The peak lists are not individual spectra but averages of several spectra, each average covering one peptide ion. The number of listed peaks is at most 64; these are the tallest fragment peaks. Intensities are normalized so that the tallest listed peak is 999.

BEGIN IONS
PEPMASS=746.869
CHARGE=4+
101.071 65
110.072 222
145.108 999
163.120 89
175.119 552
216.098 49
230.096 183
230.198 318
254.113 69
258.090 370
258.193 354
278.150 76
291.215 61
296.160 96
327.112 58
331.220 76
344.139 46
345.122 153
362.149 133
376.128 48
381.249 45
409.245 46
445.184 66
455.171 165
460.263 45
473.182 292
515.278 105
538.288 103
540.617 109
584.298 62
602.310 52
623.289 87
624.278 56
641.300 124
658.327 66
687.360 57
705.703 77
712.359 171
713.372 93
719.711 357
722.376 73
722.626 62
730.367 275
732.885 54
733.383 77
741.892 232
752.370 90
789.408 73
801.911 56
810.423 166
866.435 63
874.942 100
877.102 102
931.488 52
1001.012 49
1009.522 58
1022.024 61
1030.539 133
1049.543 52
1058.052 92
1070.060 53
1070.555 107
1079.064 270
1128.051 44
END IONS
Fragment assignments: [(175.119, "y1+ +R"), (331.220, "y2+ +R"), (460.263, "y3+ +E"), (1128.051, "y19++"), (752.370, "y19+++"), (258.193, "b1+ +(itraq4)-I"), (515.278, "b3+ +PC(cam)"), (602.310, "b4+ +S"), (730.367, "b5+ +Q"), (658.327, "y5-H3PO4+"), (741.892, "y13-H3PO4++"), (874.942, "y15-H3PO4++"), (931.488, "y16-H3PO4++"), (1030.539, "y18-H3PO4++"), (1079.064, "y19-H3PO4++"), (584.298, "b4-H2O+"), (712.359, "b5-H2O+"), (230.198, "a1+"), (722.376, "prec-H3PO4++++"), (216.098, "int SQ"), (230.096, "int PC(cam)-CO"), (258.090, "int PC(cam)"), (278.150, "int PPT-H2O"), (296.160, "int PPT"), (327.112, "int PC(cam)S-H2O"), (345.122, "int PC(cam)S"), (376.128, "int C(cam)SQ"), (409.245, "int PPTI"), (473.182, "int PC(cam)SQ"), (538.288, "int PPTIE"), (101.071, "imm(Q)"), (110.072, "imm(H)"), (145.108, "tag ion"), (713.372, "b5-H2O+ 13C"), (722.626, "prec-H3PO4++++ 13C")]
Peptide: (itraq4)-IPC(cam)SQPPTIEHGSINLPRSS(ph)EERR
Confidence: 55%
Other contenders: (itraq4)-IPC(cam)SQPPTIEHGSINLPRS(ph)SEERR (prob. 25%); (itraq4)-IPC(cam)SQPPTIEHGS(ph)INLPRSSEERR (prob. 15%)
The site of the modification is ambiguous.
Source protein: Complement factor H (Cfh, P06909)
Location: 865-888
Taxon: Mus musculus

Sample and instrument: The sample material stems from Mus musculus. MS/MS fragmentation: HCD.